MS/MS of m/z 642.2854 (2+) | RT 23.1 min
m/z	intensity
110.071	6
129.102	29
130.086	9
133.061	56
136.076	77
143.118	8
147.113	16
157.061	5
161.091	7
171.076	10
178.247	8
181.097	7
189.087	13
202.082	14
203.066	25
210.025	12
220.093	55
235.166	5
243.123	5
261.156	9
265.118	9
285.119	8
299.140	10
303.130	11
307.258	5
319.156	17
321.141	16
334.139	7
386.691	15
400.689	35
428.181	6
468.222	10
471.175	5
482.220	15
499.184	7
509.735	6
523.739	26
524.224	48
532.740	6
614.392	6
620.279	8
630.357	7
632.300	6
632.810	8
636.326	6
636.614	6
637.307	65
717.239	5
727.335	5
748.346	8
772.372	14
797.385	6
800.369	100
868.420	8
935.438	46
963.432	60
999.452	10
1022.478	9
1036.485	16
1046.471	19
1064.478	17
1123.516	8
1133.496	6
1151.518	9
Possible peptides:
#1 DRHDIYYTSN (confident, 99%)
Mods: none; Calculated mass: 1282.5578 Da; Error: -1.2 ppm; Intensity explained: 75%; Bond coverage: 6 of 9; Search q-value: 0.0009; Termini: one end was not made by the enzyme; Order not fixed by the main ion series: D1-D4
Explained peaks: 133.061 = y1+, 220.093 = y2+, 321.141 = y3+, 524.224 = b4+, 637.307 = b5+, 319.156 = b5++, 800.369 = b6+, 400.689 = b6++, 963.432 = b7+, 482.220 = b7++, 1064.478 = b8+, 532.740 = b8++, 1151.518 = b9+, 202.082 = y2-H2O+, 203.066 = y2-NH3+, 303.130 = y3-H2O+, 620.279 = b5-NH3+, 1046.471 = b8-H2O+, 523.739 = b8-H2O++, 1133.496 = b9-H2O+, 772.372 = a6+, 935.438 = a7+, 1036.485 = a8+, 1123.516 = a9+, 161.091 = internal TS-CO, 171.076 = internal TS-H2O, 189.087 = internal TS, 265.118 = internal YT, 428.181 = internal YYT, 110.071 = H immonium, 136.076 = Y immonium

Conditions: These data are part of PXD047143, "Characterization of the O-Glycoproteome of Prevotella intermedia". Biological source: Prevotella intermedia ATCC 25611 = DSM 20706. Experimental condition: strain: ATCC 25611. Cleavage enzyme: trypsin. Run on Orbitrap Fusion Lumos.